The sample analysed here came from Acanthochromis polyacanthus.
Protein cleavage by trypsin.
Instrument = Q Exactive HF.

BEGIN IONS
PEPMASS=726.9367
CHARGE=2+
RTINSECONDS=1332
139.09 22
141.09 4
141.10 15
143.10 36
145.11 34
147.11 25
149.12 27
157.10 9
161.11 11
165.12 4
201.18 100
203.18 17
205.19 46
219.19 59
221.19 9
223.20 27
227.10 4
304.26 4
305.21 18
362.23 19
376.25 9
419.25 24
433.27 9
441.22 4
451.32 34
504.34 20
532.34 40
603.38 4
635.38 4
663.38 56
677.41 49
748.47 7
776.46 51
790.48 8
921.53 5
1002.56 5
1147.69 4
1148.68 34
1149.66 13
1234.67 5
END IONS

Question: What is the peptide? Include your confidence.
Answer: [iTRAQ8plex]-GGIMLPEK[iTRAQ8plex], probability 99%

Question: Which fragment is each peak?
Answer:
b4	663.38
b5	776.46
y3	677.41
b3	532.34
y1	451.32
b2	419.25
a3	504.34
b1	362.23
tag ion	305.21
a5	748.47
y5	921.53
b7	1002.56
a4	635.38

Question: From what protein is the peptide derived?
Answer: 10 kDa heat shock protein, mitochondrial (A0A3Q1FAK7), residues 45 to 52; the same sequence is also encoded elsewhere (other genes: 3).